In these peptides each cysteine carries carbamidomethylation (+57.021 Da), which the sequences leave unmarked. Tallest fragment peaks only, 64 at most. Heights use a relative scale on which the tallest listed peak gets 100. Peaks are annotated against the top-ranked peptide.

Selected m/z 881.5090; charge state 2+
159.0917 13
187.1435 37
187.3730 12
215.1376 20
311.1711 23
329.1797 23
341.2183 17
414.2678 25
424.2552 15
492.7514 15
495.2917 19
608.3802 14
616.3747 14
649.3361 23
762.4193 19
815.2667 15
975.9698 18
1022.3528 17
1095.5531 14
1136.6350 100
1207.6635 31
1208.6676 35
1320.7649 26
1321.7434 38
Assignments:
* 616.37 = y6
* 1136.64 = y10
* 1207.66 = y11 +A
* 1320.76 = y12 +L
* 215.14 = b2 +TL
* 329.18 = b4 +GG
* 311.17 = b4-H2O
* 424.26 = b5-H2O
* 608.38 = b7-H2O
* 187.14 = a2
* 341.22 = internal LGGI
* 649.34 = internal PIYFGA
* 1208.67 = y11 isotope
Proposed sequence: TLGGILAPIYFGALIDK (prob. 90%)
Modified residues: none
Molecular formula: C85H136N18O22
Theoretical neutral mass: 1761.0077 Da
Mass error: -2.4 ppm
Matched intensity: 65%
From protein: Solute carrier organic anion transporter family member 1B3 (SLCO1B3, Q9NPD5)
Neutral mass: 1761.003 Da

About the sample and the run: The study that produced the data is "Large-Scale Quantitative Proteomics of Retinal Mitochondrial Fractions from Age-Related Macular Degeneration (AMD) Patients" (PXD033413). Sample: Homo sapiens. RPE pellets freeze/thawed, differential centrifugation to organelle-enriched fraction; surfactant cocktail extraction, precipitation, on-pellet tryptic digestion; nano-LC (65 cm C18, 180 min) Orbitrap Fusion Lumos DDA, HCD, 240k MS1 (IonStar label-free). Sample details: material: retinal pigment epithelium, organelle-enriched fraction; clinical group: no AMD (Minnesota Grading System stage 1). The sample was digested using trypsin. Measured on Orbitrap Fusion Lumos.